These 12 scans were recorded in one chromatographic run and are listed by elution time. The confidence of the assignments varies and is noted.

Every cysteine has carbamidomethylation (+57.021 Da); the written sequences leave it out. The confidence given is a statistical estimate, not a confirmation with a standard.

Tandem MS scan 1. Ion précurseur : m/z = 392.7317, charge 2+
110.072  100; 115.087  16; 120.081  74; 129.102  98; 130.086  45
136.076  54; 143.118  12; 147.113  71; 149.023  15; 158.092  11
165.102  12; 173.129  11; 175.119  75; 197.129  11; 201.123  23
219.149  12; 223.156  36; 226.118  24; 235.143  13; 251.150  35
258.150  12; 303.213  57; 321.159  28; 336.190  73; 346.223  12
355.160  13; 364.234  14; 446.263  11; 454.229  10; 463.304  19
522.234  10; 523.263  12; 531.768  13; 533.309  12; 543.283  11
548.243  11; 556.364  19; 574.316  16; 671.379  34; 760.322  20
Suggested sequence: LPQLGEK, probability 40%; LPQEVAK, probability 35%; none of these, probability 25%
Peak annotations (top candidate): 129.102 -> y1-H2O, 130.086 -> y1-NH3, 147.113 -> y1, 258.150 -> y2-H2O, 336.190 -> y6++, 446.263 -> y4, 574.316 -> y5, 671.379 -> y6

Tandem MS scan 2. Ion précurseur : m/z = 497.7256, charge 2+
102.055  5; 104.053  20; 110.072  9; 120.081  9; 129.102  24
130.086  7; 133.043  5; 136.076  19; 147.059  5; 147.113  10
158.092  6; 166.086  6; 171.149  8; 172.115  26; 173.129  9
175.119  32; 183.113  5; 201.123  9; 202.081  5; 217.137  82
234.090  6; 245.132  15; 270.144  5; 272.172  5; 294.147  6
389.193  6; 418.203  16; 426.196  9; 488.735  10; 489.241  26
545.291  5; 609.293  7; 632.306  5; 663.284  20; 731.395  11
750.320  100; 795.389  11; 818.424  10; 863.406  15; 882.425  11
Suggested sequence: MISCAEQR, probability 80%; none of these, probability 20%
Peak annotations: 102.055 -> imm E, 104.053 -> imm M, 133.043 -> imm C(cam), 158.092 -> y1-NH3, 173.129 -> internal IS-CO, 175.119 -> y1, 183.113 -> internal IS-H2O, 201.123 -> internal IS, 217.137 -> a2, 245.132 -> b2, 663.284 -> y5, 750.320 -> y6, 863.406 -> y7

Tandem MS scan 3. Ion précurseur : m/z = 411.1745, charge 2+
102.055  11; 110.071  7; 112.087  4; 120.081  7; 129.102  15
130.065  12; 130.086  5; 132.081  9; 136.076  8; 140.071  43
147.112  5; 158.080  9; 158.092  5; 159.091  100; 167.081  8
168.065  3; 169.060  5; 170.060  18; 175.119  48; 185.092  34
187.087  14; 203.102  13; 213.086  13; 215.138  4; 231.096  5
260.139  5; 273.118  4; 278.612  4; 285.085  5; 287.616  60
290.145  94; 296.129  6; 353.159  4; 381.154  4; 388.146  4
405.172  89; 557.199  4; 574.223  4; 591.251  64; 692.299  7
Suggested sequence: unknown

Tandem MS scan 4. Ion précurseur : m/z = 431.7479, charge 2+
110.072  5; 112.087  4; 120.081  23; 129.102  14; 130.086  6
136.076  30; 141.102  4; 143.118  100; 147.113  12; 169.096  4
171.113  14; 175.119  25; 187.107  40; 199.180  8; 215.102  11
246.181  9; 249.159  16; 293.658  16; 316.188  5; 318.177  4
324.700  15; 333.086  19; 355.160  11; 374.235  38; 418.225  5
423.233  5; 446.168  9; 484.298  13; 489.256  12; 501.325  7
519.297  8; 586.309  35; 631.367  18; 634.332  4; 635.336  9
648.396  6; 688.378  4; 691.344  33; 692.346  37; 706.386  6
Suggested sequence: DVFGLRR, probability 70%; none of these, probability 30%
Peak annotations: 112.087 -> imm R-NH3, 120.081 -> imm F, 175.119 -> y1, 187.107 -> a2, 215.102 -> b2, 316.188 -> y5-NH3++, 324.700 -> y5++, 374.235 -> y6++, 423.233 -> precursor-NH3++, 484.298 -> y4-NH3, 501.325 -> y4, 631.367 -> y5-NH3, 648.396 -> y5, 688.378 -> b6

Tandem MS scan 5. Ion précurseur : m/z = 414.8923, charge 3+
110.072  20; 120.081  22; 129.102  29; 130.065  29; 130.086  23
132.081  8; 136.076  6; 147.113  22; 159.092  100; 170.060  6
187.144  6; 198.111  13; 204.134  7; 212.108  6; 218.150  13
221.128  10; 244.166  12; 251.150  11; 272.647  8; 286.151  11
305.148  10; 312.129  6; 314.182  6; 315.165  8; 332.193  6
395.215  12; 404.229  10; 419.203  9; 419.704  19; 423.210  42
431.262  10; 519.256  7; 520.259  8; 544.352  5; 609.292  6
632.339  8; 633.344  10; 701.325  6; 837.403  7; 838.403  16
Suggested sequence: LTFQWHSVPK, probability 35%; none of these, probability 65%
Peak annotations: 110.072 -> imm H, 120.081 -> imm F, 129.102 -> y1-H2O, 130.086 -> y1-NH3, 147.113 -> y1, 159.092 -> imm W, 187.144 -> a2, 244.166 -> y2
Apparently also in the isolation window: REHWLDWAK (3+, m/z 414.21): 218.150 -> y2, 286.151 -> b2, 404.229 -> y3, 423.210 -> b3, 519.256 -> y4, 609.292 -> b4, 632.339 -> y5, 837.403 -> b6

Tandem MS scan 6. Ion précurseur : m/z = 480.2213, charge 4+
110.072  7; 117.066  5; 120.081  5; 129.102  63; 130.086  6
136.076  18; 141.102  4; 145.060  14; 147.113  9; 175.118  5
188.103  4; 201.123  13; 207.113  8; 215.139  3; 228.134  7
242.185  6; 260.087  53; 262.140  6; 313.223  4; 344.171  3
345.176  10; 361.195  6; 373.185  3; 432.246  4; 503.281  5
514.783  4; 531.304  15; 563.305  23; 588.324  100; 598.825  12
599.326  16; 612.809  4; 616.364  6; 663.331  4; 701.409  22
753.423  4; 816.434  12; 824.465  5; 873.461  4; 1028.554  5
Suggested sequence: no reliable match
Seems to contain ions of: IKAPGFAHLAGLDK (3+, m/z 479.95): 147.113 -> y1, 242.185 -> b2, 262.140 -> y2, 313.223 -> b3, 432.246 -> y4, 503.281 -> y5, 616.364 -> y6, 753.423 -> y7, 824.465 -> y8, 1028.554 -> y10

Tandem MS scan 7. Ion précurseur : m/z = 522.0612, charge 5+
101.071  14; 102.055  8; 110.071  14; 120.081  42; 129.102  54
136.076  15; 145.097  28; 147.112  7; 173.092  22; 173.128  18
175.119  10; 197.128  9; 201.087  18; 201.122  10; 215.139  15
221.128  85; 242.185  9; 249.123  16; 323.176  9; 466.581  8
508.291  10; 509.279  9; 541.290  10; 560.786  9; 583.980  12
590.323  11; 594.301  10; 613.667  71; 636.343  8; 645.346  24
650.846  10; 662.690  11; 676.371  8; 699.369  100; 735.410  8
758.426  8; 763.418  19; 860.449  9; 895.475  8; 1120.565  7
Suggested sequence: no reliable match

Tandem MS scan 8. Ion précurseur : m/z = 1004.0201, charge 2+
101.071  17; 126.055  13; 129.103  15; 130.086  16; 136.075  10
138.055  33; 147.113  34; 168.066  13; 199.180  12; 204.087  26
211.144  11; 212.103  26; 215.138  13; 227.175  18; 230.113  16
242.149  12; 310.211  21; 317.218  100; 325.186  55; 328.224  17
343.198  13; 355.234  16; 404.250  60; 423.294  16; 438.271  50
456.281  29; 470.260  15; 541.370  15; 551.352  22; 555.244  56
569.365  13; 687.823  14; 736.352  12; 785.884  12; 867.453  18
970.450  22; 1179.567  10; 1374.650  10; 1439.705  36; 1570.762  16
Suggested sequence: unknown

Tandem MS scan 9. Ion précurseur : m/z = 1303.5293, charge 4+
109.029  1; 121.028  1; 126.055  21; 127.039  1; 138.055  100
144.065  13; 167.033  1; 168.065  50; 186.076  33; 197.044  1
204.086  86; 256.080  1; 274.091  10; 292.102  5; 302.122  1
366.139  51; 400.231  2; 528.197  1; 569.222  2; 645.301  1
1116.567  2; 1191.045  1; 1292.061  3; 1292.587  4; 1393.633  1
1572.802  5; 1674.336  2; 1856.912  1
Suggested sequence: unidentified

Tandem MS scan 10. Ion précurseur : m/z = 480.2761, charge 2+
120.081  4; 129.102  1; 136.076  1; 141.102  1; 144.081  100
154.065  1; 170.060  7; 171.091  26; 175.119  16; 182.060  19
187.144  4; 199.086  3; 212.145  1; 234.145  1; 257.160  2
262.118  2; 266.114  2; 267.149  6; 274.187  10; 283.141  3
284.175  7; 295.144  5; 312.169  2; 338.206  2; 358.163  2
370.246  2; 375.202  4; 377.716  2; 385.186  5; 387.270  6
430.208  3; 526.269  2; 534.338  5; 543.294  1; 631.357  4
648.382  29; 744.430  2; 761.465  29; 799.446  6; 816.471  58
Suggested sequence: unassigned

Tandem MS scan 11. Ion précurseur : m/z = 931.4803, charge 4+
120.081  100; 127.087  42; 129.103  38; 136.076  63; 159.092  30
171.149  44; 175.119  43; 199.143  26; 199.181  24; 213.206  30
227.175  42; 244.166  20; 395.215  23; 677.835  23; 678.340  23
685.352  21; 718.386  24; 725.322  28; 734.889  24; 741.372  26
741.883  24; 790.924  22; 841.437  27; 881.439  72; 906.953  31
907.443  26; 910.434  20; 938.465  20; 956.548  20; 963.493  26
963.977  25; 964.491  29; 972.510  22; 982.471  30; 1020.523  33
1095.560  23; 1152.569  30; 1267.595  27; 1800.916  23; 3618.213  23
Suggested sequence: none found

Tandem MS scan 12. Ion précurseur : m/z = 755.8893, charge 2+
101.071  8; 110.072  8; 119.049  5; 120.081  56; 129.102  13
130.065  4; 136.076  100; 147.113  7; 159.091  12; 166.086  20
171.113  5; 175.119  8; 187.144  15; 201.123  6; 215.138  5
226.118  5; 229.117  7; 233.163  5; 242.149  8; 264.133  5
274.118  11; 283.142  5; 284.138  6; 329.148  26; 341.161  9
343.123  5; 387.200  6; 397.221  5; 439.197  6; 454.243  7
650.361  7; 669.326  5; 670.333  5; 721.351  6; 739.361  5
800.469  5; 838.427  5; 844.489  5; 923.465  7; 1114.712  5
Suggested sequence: no peptide assigned

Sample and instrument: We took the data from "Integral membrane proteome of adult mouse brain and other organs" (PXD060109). Sample from Mus musculus. Label-free quantitative proteomics of integral membrane fractions from brain and other organs of adult wild-type mice, used to compare the abundance of calcium transport systems (PMCA, NCX, SERCA) across tissues. There is one run per tissue. Recorded for this sample: genotype: wild type; material: intestine; extract: integral membrane fraction (carbonate-extracted); time: adult. Digestion protease: trypsin.